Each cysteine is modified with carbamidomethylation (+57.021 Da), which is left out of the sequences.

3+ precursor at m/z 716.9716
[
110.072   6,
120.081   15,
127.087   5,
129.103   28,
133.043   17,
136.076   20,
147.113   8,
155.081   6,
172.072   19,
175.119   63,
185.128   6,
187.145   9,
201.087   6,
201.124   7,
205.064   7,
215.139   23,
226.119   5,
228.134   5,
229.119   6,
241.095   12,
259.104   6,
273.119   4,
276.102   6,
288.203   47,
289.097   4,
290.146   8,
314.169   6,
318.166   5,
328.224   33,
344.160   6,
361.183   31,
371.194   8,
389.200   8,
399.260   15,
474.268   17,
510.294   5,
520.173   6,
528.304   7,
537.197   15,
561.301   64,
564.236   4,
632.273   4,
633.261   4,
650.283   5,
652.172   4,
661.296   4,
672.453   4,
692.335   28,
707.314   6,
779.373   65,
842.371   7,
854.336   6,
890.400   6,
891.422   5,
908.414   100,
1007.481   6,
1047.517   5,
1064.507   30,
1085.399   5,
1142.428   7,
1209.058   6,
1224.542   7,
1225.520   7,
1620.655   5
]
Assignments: {"y1 +R": 175.119, "y2 +D": 290.146, "y3 +A": 361.183, "y4 +L": 474.268, "y5 +S": 561.301, "y6 +M": 692.335, "y7 +S": 779.373, "y8 +E": 908.414, "y9 +V": 1007.481, "y10 +G": 1064.507, "y11 +C": 1224.542, "b2 +NG": 172.072, "b3 +S": 259.104, "b5 +YD": 537.197, "b6 +I": 650.283, "b8 +GM[Oxidation]": 854.336, "b10 +AC": 1085.399, "b11 +G": 1142.428, "y2-NH3": 273.119, "y3-NH3": 344.160, "y8-H2O": 890.400, "b3-H2O": 241.095, "b5-NH3": 520.173, "b6-H2O": 632.273, "int. LA": 185.128, "int. SL": 201.124, "int. GM[Oxidation]": 205.064, "int. DI": 229.119, "int. GM[Oxidation]A": 276.102, "int. ACG": 289.097, "imm C(cam)": 133.043, "imm Y": 136.076}
Match: NGSYDIGM[Oxidation]ACGVESMSLADR
Assignment confidence: secure
Mods: oxidation on M8; Formula: C85H137N25O34S3; Calculated mass: 2147.8922 Da; Error: +0.4 ppm; Cleavages seen: 16 of 19; Species: Homo sapiens

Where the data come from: The biological material was derived from Homo sapiens. Recorded for this sample: strain: HEK293T; material: cells; method: Q Exactive, data-dependent MS/MS. Digestion protease: trypsin. Tandem mass spectra were obtained by HCD.